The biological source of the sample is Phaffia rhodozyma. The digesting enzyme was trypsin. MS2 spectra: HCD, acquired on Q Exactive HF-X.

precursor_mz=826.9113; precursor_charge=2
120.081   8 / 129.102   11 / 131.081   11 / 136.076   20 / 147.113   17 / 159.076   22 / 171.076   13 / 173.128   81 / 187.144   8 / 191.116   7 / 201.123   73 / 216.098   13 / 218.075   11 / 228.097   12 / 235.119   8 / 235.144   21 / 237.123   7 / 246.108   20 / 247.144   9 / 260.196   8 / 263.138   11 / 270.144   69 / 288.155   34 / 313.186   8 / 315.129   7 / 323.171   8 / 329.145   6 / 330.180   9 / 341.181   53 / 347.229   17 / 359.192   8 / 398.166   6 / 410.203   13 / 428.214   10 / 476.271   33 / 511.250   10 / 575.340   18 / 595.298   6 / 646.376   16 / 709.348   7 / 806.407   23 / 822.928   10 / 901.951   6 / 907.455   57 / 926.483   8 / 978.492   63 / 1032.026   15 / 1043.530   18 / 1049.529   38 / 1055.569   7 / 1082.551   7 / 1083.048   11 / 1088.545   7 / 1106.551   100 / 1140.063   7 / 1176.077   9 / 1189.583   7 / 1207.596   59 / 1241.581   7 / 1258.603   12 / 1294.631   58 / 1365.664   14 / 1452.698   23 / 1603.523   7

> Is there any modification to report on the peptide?
Yes. Modification list: carbamidomethylation on C11.

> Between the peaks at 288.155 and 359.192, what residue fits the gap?
The interval measures 71.037 and matches alanine (A), residue mass 71.037.

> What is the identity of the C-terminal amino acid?
Residue: lysine (K).

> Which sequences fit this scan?
SLSASTGAATC[Carbamidomethyl]AVESLK
Probability correct: 0.99

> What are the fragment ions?
y1 147.113, y2 260.196, y3 347.229, y4 476.271, y5 575.340, y6 646.376, y7 806.407, y8 907.455, y9 978.492, y10 1049.529, y11 1106.551, y12 1207.596, y13 1294.631, y14 1365.664, y15 1452.698, b2 201.123, b3 288.155, b4 359.192, y1-H2O 129.102, y11-H2O 1088.545, y12-H2O 1189.583, y12-H2O++ 595.298, b3-H2O 270.144, b4-H2O 341.181, b5-H2O 428.214, a2 173.128, internal SA-CO 131.081, internal SA 159.076, internal SAS-H2O 228.097, internal SAS 246.108

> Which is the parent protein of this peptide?
ER membrane protein complex subunit 1 (A0A0F7SGE8), residues 338 to 354.

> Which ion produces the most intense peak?
m/z 1106.551 is due to y11, that is, the last 11 residues (GAATCAVESLK), charge 1+.